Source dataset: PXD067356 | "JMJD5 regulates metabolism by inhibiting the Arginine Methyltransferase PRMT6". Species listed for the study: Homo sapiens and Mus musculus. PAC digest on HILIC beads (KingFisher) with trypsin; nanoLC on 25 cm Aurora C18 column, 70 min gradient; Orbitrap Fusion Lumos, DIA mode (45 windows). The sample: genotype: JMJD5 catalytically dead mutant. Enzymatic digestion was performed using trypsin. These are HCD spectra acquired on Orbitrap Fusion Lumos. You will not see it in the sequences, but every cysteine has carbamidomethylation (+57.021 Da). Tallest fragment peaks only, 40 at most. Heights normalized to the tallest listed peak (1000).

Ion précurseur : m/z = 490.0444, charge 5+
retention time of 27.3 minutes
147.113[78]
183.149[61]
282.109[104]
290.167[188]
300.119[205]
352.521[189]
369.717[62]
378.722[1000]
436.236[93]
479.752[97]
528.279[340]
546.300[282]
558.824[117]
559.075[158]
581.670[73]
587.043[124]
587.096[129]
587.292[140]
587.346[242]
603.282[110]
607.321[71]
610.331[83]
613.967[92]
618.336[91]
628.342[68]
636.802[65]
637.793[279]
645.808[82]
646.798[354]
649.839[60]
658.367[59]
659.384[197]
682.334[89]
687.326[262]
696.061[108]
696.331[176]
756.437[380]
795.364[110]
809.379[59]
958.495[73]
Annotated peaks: 147.113 y1 +K, 546.300 y5, 659.384 y6 +L, 756.437 y7 +P, 378.722 y7²⁺, 436.236 y8²⁺ +D, 958.495 y9 +S, 479.752 y9²⁺, 528.279 y10²⁺ +P, 352.521 y10³⁺, 649.839 y13²⁺ +GSV, 613.967 y18³⁺, 607.321 b5, 809.379 b7 +SD, 603.282 b11²⁺, 646.798 b12²⁺ +S, 696.331 b13²⁺ +V, 369.717 y7-H2O²⁺, 637.793 b12-H2O²⁺, 687.326 b13-H2O²⁺, 282.109 internal PSD-H2O, 300.119 internal PSD, 610.331 internal PLGRAD
Best candidate: TTRTFSDTTHGSVPSDPLGRADK (confidence 99%)
Modified residues: none
Molecular formula: C102H164N32O38
Theoretical neutral mass: 2445.1884 Da
Precursor mass error: -1.1 ppm
Cleavages seen: 12 of 22
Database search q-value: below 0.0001
From protein: Leucine zipper protein 1 (LUZP1, Q86V48)
Position in protein: 507-529
Species: Homo sapiens
Measured neutral mass: 2445.186 Da
Order not fixed by the main ion series: T1-F5, S6-D7, T8-H10, G19-D22